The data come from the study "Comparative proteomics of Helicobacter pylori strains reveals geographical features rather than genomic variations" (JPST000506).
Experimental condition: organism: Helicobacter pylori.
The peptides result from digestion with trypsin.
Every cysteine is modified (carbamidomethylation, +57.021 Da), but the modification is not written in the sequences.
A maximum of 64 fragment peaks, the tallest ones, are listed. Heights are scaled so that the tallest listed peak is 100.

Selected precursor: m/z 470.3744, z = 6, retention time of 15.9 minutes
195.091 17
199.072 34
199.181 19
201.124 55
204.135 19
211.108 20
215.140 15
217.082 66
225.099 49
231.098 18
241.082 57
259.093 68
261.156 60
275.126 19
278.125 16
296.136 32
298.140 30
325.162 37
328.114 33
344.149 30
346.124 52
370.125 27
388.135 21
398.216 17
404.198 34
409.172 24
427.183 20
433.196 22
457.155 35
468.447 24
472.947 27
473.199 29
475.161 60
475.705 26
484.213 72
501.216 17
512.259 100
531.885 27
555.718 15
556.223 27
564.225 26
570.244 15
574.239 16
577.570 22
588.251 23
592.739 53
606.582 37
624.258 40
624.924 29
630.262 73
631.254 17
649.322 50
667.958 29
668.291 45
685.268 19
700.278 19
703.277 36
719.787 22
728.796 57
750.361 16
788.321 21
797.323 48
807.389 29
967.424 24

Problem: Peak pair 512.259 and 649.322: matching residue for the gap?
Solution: A gap of 137.063 fits histidine (H), residue mass 137.059.

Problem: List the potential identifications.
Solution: EVSEEEILASHHSGGTGCCGAHGGHGGK (99%)

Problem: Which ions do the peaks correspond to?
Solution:
- y6, 512.259
- y20+++, 630.262
- y3, 261.156
- y16++, 728.796
- a2, 201.124
- int. SEE, 346.124
- y7, 649.322
- y17++, 797.323
- y21+++ M+1, 668.291
- y19+++, 606.582
- y7++, 325.162
- b6, 703.277
- int. SEE-H2O, 328.114
- int. ASH, 296.136
- b3-H2O, 298.140
- y21+++, 667.958
- b5-H2O, 556.223
- y17+++, 531.885
- int. EEE-H2O, 370.125
- int. ASHH, 433.196
- y16-H2O++, 719.787
- y18+++, 577.570
- int. EEE, 388.135
- b2-H2O, 211.108
- b4-H2O, 427.183
- y2, 204.135
- int. EEEI, 501.216
- y4, 398.216
- b5, 574.239
- int. ASH-H2O, 278.125

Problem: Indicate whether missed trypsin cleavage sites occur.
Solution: The peptide contains none.